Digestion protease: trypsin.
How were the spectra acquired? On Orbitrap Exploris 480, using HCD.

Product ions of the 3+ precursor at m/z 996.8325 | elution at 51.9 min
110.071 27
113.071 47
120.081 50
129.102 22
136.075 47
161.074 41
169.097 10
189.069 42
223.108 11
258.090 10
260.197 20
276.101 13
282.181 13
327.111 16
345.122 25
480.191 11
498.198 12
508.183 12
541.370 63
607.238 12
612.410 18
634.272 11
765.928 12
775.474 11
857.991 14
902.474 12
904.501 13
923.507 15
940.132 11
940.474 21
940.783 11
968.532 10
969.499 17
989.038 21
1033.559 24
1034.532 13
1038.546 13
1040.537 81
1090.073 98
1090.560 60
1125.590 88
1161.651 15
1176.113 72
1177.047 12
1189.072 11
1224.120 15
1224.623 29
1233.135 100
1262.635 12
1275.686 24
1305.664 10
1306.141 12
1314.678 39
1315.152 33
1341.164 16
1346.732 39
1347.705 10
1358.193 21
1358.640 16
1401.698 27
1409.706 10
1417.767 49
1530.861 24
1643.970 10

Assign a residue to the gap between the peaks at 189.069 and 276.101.
The gap equals 87.032 and corresponds to serine (S), which has a residue mass of 87.032.

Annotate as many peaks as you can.
y5 (541.370) | y13 (1417.767) | imm Y (136.075) | b2 (189.069) | a2 (161.074) | y12 (1346.732) | b4-H2O (345.122) | y14 (1530.861) | y11 (1275.686) | y9 (1033.559) | y1-H2O (129.102) | y2 (260.197) | y6 (612.410) | y10 (1161.651) | y16(2+) (857.991) | b3 (276.101) | int PAI (282.181) | y14(2+) (765.928) | b5-H2O (508.183) | y7 (775.474) | b3-H2O (258.090)

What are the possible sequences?
GMSSYNTAVCM(+15.99)IALLAANKEEYAPAILK [secure, 99%]

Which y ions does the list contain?
y2, y5, y6, y7, y9, y10, y11, y12, y13, y14 and y16.

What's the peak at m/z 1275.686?
The m/z 1275.686 peak is y11, meaning the last 11 residues (NKEEYAPAILK), charge 1+.

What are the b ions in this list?
b2 and b3.

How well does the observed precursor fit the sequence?
Error in ppm: -1.7 (calculated m/z 996.8342).